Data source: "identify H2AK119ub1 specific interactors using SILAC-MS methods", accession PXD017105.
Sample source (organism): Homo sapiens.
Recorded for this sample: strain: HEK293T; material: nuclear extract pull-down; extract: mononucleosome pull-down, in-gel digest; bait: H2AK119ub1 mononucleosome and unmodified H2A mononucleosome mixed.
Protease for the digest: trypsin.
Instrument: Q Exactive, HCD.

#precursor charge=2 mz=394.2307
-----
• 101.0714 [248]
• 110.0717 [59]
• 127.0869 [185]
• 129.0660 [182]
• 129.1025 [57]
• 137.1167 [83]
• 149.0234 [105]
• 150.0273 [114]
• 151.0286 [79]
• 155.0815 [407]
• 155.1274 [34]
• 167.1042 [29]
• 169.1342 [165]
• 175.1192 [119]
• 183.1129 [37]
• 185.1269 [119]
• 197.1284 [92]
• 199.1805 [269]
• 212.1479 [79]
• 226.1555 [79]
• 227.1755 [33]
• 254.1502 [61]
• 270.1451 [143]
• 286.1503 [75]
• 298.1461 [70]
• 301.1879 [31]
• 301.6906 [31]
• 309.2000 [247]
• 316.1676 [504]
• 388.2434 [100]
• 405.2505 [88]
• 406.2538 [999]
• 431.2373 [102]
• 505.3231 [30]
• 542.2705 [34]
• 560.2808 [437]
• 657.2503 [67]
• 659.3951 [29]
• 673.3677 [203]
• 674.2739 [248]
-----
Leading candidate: GAGPVPPGK(+8.01) - very strong, 99%
Mass error: -1.4 ppm | From protein: Treacle protein (TCOF1, Q13428) | Protein positions: 520-528 | Organism: Homo sapiens | Residues whose order the peaks leave open: G1-A2
Annotation: y1 = 155.1274, y2 = 212.1479, y3 = 309.2000, y4 = 406.2538, y5 = 505.3231, y6^2+ = 301.6906, y7 = 659.3951, b2 = 129.0660, y1-H2O = 137.1167, y4-H2O = 388.2434, a2 = 101.0714, internal-GPV = 254.1502